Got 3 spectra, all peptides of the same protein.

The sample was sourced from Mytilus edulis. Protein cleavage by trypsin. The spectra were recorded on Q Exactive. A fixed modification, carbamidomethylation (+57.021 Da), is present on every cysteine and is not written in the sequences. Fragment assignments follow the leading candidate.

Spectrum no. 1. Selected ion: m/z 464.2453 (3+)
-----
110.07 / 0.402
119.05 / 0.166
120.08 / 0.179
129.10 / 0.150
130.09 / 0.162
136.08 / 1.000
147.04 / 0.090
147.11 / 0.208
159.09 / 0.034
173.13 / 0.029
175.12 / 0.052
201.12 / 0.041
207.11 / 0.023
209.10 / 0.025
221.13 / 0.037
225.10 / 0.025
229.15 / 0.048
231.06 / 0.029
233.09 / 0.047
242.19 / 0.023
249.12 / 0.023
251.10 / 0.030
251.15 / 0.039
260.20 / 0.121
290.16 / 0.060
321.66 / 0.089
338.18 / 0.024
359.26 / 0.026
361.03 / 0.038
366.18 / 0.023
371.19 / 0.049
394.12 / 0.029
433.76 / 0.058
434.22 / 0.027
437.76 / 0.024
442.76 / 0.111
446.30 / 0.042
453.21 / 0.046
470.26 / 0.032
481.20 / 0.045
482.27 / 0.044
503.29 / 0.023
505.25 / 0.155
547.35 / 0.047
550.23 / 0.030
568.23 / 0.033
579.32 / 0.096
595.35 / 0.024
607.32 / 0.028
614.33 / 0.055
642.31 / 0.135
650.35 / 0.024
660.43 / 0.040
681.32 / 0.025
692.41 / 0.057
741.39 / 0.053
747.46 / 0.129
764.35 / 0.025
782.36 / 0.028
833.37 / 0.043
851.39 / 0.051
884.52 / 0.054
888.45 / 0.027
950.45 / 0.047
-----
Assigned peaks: Imm-H 110.07, y1-H2O 129.10, y1-NH3 130.09, Imm-Y 136.08, y1 147.11, int(SL-CO) 173.13, int(SL) 201.12, int(HS) 225.10, int(DD) 231.06, y2-H2O 242.19, a2 251.10, int(IH) 251.15, y2 260.20, int(IHS) 338.18, y3 359.26, int(DIH) 366.18, b3 394.12, y8-H2O++ 433.76, y8++ 442.76, y4 446.30, int(DIHS) 453.21, int(DDIH) 481.20, y5 547.35, y11++ 614.33, y6 660.43, y7 747.46, y8 884.52
Match: YDDIHSLTSVLK - 0.99

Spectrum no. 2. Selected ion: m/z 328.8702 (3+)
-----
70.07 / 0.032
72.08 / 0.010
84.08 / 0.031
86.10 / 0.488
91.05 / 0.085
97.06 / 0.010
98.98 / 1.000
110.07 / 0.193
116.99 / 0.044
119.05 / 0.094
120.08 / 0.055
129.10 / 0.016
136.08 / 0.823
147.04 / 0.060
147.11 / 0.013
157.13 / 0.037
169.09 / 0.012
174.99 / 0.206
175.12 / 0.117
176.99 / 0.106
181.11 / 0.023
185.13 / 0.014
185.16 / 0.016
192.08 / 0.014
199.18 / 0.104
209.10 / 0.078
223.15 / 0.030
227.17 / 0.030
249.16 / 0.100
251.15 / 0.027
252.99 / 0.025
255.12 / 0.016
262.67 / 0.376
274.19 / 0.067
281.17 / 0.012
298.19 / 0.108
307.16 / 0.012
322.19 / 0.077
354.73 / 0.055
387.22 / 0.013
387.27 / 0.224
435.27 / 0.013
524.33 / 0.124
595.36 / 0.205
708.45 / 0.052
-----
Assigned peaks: Imm-V 72.08, Imm-L/I 86.10, Imm-H 110.07, Imm-Y 136.08, int(LA-CO) 157.13, y1 175.12, int(AH-CO) 181.11, int(LA) 185.13, int(LL-CO) 199.18, int(AH) 209.10, int(HL-CO) 223.15, int(LL) 227.17, a2 249.16, int(HL) 251.15, y4++ 262.67, y2 274.19, y5++ 298.19, int(LAH) 322.19, y6++ 354.73, y3 387.27, int(LLAH) 435.27, y4 524.33, y5 595.36, y6 708.45
Match: YLLAHLVR - 0.99

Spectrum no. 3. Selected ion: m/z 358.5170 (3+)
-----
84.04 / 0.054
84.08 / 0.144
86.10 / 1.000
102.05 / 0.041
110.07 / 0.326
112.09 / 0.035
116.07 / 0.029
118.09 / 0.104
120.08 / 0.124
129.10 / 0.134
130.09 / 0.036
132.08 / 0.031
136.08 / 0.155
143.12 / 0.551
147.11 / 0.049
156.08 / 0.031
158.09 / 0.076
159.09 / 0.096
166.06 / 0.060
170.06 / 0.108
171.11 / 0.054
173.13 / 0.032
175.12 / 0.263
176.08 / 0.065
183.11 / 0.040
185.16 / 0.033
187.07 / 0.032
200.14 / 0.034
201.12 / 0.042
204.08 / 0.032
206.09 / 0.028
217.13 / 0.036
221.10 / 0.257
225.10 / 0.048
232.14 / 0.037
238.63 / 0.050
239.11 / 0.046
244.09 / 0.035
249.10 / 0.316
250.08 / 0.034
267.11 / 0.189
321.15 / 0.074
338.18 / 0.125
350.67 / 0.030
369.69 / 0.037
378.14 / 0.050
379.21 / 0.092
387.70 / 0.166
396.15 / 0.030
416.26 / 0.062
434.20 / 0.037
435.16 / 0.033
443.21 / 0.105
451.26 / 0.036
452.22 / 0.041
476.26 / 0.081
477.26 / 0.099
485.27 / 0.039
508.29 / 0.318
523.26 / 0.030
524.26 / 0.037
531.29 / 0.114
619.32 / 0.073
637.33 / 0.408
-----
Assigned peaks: Imm-E-H2O 84.04, Imm-L/I 86.10, Imm-E 102.05, Imm-H 110.07, Imm-R-NH3 112.09, Imm-Y 136.08, a2 143.12, y1-NH3 158.09, b2 171.11, y1 175.12, int(EG) 187.07, int(EH-CO) 239.11, int(EH-H2O) 249.10, int(EH) 267.11, y2-NH3 321.15, y2 338.18, int(EHE-H2O) 378.14, y6++ 387.70, int(EHE) 396.15, y7-H2O++ 443.21, y3 451.26, y7++ 452.22, y4 508.29, y5-H2O 619.32, y5 637.33
Match: GLEHEGLYR - 0.99

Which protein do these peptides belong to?
Beta-chimaerin (MEDL_15846, A0A8S3R277).

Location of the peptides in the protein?
GLEHEGLYR (319-327), YDDIHSLTSVLK (356-367), YLLAHLVR (421-428).

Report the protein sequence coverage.
29 of its 502 residues (6%).